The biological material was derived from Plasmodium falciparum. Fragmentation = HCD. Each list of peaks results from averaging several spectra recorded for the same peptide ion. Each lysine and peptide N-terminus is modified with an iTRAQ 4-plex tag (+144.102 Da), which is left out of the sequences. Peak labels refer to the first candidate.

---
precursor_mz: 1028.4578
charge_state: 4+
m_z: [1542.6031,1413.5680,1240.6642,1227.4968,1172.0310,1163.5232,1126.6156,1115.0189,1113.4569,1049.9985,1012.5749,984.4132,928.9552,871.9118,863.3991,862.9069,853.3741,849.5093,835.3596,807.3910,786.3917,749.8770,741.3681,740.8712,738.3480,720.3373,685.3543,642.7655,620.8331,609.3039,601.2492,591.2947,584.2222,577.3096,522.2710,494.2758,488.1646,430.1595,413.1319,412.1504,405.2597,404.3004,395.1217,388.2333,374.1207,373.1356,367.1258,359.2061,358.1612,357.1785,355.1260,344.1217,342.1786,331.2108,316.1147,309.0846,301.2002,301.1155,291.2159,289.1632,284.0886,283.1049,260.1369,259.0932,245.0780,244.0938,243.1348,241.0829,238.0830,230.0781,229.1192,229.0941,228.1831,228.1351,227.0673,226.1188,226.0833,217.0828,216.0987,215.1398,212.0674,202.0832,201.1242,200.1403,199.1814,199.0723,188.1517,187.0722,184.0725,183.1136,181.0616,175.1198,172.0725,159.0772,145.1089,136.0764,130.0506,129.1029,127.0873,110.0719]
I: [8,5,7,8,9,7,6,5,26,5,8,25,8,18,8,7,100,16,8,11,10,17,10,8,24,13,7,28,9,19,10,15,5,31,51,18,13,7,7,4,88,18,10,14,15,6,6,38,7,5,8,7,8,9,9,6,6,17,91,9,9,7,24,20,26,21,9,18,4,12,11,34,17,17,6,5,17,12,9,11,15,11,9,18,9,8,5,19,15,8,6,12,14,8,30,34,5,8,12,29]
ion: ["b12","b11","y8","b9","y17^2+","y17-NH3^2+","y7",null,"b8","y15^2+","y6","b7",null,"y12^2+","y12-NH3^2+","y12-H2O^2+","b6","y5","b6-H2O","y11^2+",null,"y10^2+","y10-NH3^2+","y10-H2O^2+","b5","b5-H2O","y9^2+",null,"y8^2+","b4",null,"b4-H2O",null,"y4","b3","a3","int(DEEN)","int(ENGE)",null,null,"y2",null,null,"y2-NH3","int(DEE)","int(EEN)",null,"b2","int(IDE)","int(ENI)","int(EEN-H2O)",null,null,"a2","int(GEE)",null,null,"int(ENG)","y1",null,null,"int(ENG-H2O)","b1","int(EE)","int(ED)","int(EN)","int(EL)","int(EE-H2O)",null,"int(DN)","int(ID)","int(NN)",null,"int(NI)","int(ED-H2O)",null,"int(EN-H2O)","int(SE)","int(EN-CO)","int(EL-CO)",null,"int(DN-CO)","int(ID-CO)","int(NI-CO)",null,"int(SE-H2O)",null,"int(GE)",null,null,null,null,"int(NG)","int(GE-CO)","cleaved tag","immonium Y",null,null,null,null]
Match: DVYSEDMENGEELIDEENIEDEENNYKGDNK (0.99)
Mods: only the fixed ones | Chemical formula: C162[13C]9H260N41[15N]3O71S | Theoretical neutral mass: 4109.8021 Da | Matched intensity: 80%